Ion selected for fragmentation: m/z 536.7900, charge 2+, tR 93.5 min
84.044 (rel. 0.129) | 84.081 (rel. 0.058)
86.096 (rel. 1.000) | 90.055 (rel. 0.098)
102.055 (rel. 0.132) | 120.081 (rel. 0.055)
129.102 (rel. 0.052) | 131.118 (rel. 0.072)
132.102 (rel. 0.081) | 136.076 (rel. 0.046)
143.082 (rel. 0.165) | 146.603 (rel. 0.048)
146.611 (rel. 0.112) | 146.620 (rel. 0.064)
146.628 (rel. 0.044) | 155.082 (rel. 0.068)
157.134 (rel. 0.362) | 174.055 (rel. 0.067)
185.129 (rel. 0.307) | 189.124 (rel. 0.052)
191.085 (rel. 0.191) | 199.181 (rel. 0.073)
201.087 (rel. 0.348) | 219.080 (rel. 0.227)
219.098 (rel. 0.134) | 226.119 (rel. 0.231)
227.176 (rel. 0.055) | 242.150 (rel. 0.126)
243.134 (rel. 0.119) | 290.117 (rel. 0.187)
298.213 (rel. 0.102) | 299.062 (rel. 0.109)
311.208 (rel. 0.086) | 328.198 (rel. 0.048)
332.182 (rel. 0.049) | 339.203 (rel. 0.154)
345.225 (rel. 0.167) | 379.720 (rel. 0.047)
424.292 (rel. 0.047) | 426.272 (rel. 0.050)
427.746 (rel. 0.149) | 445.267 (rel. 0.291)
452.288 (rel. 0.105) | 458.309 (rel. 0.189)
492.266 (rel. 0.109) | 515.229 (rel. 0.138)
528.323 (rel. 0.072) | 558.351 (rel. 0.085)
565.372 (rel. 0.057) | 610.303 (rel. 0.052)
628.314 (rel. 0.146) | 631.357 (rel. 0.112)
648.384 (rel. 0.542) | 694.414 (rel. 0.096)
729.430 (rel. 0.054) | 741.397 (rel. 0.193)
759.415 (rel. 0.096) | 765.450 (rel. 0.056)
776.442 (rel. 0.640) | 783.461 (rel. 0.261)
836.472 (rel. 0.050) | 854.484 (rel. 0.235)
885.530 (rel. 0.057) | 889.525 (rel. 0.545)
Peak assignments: y1 +A at 90.055, y2 +E at 219.098, y3 +L at 332.182, y4 +L at 445.267, y5 +L at 558.351, y8 +PGA at 783.461, b2 +SM at 219.080, b3 +A at 290.117, b6 +PGA at 515.229, b7 +L at 628.314, b8 +L at 741.397, b9 +L at 854.484, y2-H2O at 201.087, y8-H2O at 765.450, b7-H2O at 610.303, b9-H2O at 836.472, a2 at 191.085, APG internal at 226.119, GAL internal at 242.150, ALL internal at 298.213, PGAL internal at 339.203, PGALL internal at 452.288, PGALLL internal at 565.372, imm E-H2O at 84.044, imm L/I at 86.096, imm E at 102.055
Putative IDs:
- SMAPGALLLEA, 99%
PTMs: none
Calculated mass: 1071.5634 Da
Explained intensity: 48%
Bonds covered: 7 of 10
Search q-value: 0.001
Source protein: Vacuolar protein sorting-associated protein 16 homolog (VPS16, Q9H269)
Protein positions: 342-352
Species: Homo sapiens
Residues whose order the peaks leave open: S1-M2, P4-A6

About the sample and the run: Origin (species): Homo sapiens. Experimental condition: run type: fraction series; strain: SK-N-MC expressing HLA-A*02:01; material: cells; health: Ewing sarcoma; treatment: interferon gamma; dose: 100 IU/mL; time: 24 h; extract: HLA class I peptides (bb7.2 immunoprecipitation); fraction: 8. Protease: none. Acquired on Orbitrap Fusion with HCD.